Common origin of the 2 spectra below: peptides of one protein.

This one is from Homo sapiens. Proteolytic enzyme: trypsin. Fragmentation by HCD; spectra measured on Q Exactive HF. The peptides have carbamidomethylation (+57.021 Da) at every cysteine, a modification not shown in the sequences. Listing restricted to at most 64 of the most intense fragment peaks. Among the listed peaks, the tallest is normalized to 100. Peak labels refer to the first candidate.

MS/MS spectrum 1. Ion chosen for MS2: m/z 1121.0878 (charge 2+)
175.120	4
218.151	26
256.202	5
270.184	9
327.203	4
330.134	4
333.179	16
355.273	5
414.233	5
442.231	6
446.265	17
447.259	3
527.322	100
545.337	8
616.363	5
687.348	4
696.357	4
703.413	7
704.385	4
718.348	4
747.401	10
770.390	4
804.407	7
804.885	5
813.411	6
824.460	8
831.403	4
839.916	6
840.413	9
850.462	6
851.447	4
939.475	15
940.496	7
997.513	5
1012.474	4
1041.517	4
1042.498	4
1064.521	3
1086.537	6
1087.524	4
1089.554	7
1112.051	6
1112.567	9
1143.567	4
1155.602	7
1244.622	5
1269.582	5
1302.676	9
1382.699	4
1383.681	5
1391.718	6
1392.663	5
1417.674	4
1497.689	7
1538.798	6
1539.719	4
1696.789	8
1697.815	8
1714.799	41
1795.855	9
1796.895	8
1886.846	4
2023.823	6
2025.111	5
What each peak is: {"218.151": "y2", "333.179": "y3", "446.265": "y4", "545.337": "y5", "616.363": "y6", "850.462": "y8", "1155.602": "y11", "1302.676": "y12", "1417.674": "y13", "1714.799": "y16", "1886.846": "y18", "1064.521": "y20^2", "256.202": "b2", "355.273": "b3", "527.322": "b5", "824.460": "b8", "939.475": "b9", "1086.537": "b10", "1143.567": "b11", "1244.622": "b12", "696.357": "b13^2", "813.411": "b15^2", "1696.789": "b16", "1795.855": "b17", "1697.815": "y16-NH3", "687.348": "b13-H2O^2", "804.885": "b15-NH3^2", "839.916": "b16-H2O^2", "840.413": "b16-NH3^2", "1112.051": "prec-H2O^2", "1112.567": "prec-NH3^2", "414.233": "internal-K(me)VGD"}
Candidate peptides:
  IK(me)VGDPAEDFGTFFSAVIDAK - 90%

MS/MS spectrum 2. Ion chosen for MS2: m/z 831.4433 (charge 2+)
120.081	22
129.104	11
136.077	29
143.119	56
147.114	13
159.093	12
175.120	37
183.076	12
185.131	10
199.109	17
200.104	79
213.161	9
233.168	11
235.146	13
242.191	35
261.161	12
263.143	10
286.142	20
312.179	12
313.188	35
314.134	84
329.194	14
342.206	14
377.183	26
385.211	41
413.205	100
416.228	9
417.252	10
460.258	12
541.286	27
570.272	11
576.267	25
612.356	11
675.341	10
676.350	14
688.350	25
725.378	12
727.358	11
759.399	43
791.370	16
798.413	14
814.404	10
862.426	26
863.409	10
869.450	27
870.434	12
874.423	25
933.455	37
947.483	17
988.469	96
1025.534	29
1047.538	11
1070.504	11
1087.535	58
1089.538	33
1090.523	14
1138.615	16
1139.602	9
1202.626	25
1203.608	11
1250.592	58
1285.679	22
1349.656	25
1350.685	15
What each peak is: {"175.120": "y1", "329.194": "y3", "416.228": "y4", "676.350": "y6", "791.370": "y7", "933.455": "y9", "1089.538": "y10", "1202.626": "y11", "200.104": "b2", "313.188": "b3", "460.258": "b4", "798.413": "y8-CH4SO", "869.450": "y9-CH4SO", "183.076": "b2-NH3", "417.252": "internal-FLK(fo)", "120.081": "imm F"}
Candidate peptides:
  AQIFLK(fo)AADM(ox)LSGPR - 90%

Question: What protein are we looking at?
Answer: Delta-1-pyrroline-5-carboxylate dehydrogenase, mitochondrial (ALDH4A1, P30038).

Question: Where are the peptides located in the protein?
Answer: AQIFLKAADMLSGPR (125-139), IKVGDPAEDFGTFFSAVIDAK (375-395).

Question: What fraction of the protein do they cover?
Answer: Together they cover 36 out of 563 residues (6%).